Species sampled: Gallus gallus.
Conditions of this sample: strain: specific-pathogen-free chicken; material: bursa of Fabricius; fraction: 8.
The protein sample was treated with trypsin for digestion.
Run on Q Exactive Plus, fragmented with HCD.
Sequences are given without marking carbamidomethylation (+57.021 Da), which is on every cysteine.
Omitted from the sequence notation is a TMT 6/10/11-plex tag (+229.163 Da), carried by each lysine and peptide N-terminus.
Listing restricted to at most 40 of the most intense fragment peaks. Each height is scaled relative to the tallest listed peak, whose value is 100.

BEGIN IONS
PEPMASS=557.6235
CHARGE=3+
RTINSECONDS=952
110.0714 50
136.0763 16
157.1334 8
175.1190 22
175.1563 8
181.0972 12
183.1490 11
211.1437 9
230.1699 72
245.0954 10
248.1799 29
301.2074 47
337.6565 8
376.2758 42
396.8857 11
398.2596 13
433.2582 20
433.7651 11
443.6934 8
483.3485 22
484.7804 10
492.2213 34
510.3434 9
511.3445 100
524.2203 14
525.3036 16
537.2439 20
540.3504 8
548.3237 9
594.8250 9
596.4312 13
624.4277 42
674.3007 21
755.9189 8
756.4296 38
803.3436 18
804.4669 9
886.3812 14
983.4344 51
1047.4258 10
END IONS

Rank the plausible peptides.
- APLIPM(ox)EHCTTR 99%

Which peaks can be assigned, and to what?
imm. H 110.0714 | y1 175.1190 | int. PL-CO 183.1490 | int. PL 211.1437 | cleaved tag 230.1699 | int. PM(ox) 245.0954 | b1 301.2074 | y5 2+ 337.6565 | b2 398.2596 | a3 483.3485 | y8-CH4SO 2+ 492.2213 | b3 511.3445 | y8 2+ 524.2203 | y4 537.2439 | a4 596.4312 | b4 624.4277 | y5 674.3007 | y6 803.3436 | y7-CH4SO 886.3812 | y8-CH4SO 983.4344 | y8 1047.4258

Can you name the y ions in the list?
y1, y4, y5, y6 and y8.

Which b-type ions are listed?
b1, b2, b3 and b4.